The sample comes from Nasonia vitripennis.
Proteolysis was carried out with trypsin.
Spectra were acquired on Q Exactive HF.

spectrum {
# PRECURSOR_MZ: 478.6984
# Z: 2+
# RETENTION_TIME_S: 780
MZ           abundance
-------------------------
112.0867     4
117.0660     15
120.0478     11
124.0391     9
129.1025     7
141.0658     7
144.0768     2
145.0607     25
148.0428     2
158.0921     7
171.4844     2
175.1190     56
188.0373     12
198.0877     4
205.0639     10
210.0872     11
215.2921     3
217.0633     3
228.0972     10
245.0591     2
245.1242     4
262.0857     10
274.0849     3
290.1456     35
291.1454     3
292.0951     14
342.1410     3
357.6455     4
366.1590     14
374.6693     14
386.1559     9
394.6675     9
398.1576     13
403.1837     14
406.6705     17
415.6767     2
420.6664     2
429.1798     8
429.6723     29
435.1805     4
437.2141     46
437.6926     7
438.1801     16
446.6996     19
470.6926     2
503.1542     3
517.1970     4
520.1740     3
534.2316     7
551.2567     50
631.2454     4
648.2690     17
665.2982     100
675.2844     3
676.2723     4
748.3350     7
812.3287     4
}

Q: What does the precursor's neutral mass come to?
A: The value is 955.382 Da, the product of (m/z − 1.00728) and 2.

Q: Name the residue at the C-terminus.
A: Arginine, symbol R.

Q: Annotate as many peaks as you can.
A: 175.12 (y(1) +R), 290.15 (y(2) +D), 437.21 (y(3) +F), 551.26 (y(4) +N), 665.30 (y(5) +N), 812.33 (y(6) +M(ox)), 406.67 (y(6)++), 435.18 (y(7)++ +G), 145.06 (b(2) +SG), 292.10 (b(3) +M(ox)), 158.09 (y(1)-NH3), 534.23 (y(4)-NH3), 648.27 (y(5)-NH3), 748.34 (y(6)-CH4SO), 374.67 (y(6)-CH4SO++), 398.16 (y(6)-NH3++), 403.18 (y(7)-CH4SO++), 228.10 (b(3)-CH4SO), 274.08 (b(3)-H2O), 342.14 (b(4)-CH4SO), 503.15 (b(5)-NH3), 117.07 (a(2)), 446.70 (prec-CH4SO++), 205.06 (internal GM(ox)), 262.09 (internal M(ox)N), 112.09 (Imm-R-NH3)

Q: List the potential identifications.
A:
  SGM(ox)NNFDR - 99%

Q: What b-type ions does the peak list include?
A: b2 and b3.